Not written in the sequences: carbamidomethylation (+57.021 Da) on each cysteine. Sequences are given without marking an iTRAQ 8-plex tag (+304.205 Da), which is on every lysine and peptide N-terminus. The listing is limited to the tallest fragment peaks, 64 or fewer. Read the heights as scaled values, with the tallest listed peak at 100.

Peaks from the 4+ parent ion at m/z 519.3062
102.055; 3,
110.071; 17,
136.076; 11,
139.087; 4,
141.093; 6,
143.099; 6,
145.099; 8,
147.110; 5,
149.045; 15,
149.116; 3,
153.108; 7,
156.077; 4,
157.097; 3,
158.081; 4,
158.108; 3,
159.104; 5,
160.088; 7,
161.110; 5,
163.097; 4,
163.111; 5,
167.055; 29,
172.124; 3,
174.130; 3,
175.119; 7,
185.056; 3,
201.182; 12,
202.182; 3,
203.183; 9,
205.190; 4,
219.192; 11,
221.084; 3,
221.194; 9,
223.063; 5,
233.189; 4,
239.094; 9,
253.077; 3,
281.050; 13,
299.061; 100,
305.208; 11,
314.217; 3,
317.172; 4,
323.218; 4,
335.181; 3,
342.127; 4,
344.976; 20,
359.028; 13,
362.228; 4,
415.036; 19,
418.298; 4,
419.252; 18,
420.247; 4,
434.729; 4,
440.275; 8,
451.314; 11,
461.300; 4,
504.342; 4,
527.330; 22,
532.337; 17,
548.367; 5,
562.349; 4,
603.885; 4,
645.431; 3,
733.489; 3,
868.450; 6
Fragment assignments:
175.119	y(1)
527.330	y(5)
868.450	y(8)
434.729	y(8)(2+)
419.252	b(1)
532.337	b(2)
645.431	b(3)
603.885	b(5)(2+)
504.342	a(2)
102.055	E immonium
Likeliest peptide: NLIEKPEDPAIAR (secure, 99%)
Calculated monoisotopic mass: 2073.2044 Da
Error: -4.2 ppm
Matched intensity: 16%
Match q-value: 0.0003
Species: Penaeus vannamei

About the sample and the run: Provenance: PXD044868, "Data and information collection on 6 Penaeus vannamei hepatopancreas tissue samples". The sample material stems from Penaeus vannamei. Experimental condition: material: hepatopancreas; treatment: white spot syndrome virus infection; time: 12 h post infection. The protease here was trypsin. Spectra from Q Exactive HF.